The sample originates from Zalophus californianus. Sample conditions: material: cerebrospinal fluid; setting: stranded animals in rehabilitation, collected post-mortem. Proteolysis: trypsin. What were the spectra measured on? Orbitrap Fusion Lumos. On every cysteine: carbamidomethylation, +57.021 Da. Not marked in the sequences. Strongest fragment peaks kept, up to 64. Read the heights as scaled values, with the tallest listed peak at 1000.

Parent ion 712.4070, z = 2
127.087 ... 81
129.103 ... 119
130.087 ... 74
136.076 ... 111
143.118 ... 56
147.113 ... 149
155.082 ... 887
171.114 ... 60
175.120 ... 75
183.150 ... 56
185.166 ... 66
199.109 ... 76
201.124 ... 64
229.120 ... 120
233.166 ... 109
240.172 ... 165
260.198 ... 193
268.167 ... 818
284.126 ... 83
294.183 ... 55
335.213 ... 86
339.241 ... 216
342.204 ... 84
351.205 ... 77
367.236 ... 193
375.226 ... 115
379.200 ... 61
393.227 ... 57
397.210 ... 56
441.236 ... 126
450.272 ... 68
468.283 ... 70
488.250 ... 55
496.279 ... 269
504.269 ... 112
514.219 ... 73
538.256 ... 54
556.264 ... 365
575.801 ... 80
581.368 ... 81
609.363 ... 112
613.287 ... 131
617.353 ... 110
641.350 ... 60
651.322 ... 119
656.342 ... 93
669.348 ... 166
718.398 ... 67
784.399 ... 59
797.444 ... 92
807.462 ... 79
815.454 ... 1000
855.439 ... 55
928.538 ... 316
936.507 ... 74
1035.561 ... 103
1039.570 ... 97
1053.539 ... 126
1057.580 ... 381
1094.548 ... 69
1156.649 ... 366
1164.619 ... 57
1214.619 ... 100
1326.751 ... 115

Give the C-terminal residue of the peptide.
Lysine, written K.

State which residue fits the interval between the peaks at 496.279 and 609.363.
A residue mass of 113.084, that of leucine or isoleucine (L/I), matches the observed gap of 113.084.

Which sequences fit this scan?
PGIVELPTLEDLK
How sure: high, 99%

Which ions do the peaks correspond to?
ion	m/z
a2+	127.087
y1-H2O+	129.103
y1-NH3+	130.087
internal GI-CO	143.118
y1+	147.113
b2+	155.082
internal GI	171.114
internal PT	199.109
internal VE-CO	201.124
internal VE	229.120
a3+	240.172
y2+	260.198
b3+	268.167
a4+	339.241
internal IVE	342.204
b4+	367.236
y3+	375.226
internal ELPT	441.236
a5+	468.283
b5+	496.279
y4+	504.269
internal PTLED	556.264
a6+	581.368
b6+	609.363
y5+	617.353
internal PTLEDL	669.348
y6+	718.398
y7-H2O+	797.444
b8+	807.462
y7+	815.454
y8+	928.538
y9-H2O+	1039.570
y9+	1057.580
y10+	1156.649
b11+	1164.619
y12+	1326.751

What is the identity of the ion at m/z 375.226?
The peak at m/z 375.226 belongs to y3+, i.e. the last 3 residues (DLK), charge 1+.